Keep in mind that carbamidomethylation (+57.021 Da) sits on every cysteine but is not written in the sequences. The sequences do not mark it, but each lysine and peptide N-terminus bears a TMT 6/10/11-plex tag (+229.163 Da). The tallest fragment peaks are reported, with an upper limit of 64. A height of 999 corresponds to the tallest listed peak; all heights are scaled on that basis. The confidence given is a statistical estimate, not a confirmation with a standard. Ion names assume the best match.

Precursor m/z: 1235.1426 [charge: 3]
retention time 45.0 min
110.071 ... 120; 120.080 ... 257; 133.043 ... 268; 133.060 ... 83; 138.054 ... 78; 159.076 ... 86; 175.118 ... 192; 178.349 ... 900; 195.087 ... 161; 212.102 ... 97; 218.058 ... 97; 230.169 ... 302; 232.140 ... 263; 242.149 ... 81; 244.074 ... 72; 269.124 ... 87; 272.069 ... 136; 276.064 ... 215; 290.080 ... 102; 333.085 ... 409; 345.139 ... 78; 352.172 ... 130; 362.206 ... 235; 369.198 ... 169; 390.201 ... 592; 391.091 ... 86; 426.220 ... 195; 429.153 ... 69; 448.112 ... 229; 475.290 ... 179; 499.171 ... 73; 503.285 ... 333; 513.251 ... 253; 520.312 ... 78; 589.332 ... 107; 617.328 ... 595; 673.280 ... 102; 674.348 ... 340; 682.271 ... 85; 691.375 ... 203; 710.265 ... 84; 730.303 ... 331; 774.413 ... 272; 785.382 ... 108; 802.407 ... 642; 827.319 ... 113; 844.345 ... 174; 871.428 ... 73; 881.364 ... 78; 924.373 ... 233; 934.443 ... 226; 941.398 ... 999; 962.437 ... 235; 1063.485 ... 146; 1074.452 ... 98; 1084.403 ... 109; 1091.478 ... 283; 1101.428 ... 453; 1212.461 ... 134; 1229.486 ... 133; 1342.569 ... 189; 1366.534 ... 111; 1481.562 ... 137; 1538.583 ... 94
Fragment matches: 175.118 -> y1 +R; 232.140 -> y2 +G; 369.198 -> y3 +H; 426.220 -> y4 +G; 513.251 -> y5 +S; 673.280 -> y6 +C; 730.303 -> y7 +G; 844.345 -> y8 +N; 941.398 -> y9 +P; 1101.428 -> y10 +C; 1229.486 -> y11 +Q; 1342.569 -> y12 +L; 390.201 -> b1 +C; 503.285 -> b2 +L; 617.328 -> b3 +N; 674.348 -> b4 +G; 802.407 -> b5 +Q; 962.437 -> b6 +C; 1091.478 -> b7 +E; 1366.534 -> b9 +CD; 1481.562 -> b10 +D; 1538.583 -> b11 +G; 352.172 -> y3-17; 827.319 -> y8-17; 924.373 -> y9-17; 1084.403 -> y10-17; 1212.461 -> y11-17; 785.382 -> b5-17; 1074.452 -> b7-17; 362.206 -> a1; 475.290 -> a2; 589.332 -> a3; 774.413 -> a5; 934.443 -> a6; 1063.485 -> a7; 159.076 -> internal TG; 195.087 -> internal GH; 212.102 -> internal PN; 218.058 -> internal CG; 242.149 -> internal LQ; 269.124 -> internal PNG; 272.069 -> internal CE-18; 276.064 -> internal CD; 290.080 -> internal CE; 333.085 -> internal DCG; 345.139 -> internal TGAD; 391.091 -> internal CDD; 429.153 -> internal CPNG; 448.112 -> internal CDDG; 110.071 -> immonium H; 120.080 -> immonium F; 133.043 -> immonium C(cam); 230.169 -> intact tag
Assignment: CLNGQCECDDGFTGADCGDLQCPNGCSGHGR
Confidence: confident, 99%
Lower-ranked matches: none in contention
PTMs: only the fixed ones
Calculated monoisotopic mass: 3702.4272 Da
Cleavages seen: 22 of 30
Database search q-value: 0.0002
From protein: Tenascin (Tnc, Q80YX1)
Species: Mus musculus
Neutral mass: 3702.406 Da
Stretches of unproven order: C8-D9, F12-D19

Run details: The study's record names Homo sapiens and Mus musculus. Conditions of this sample: material: patient-derived xenograft tumor; clinical group: ER-positive breast cancer; fraction: 05. The enzyme used for digestion was trypsin. Run on LTQ Orbitrap, fragmented with HCD.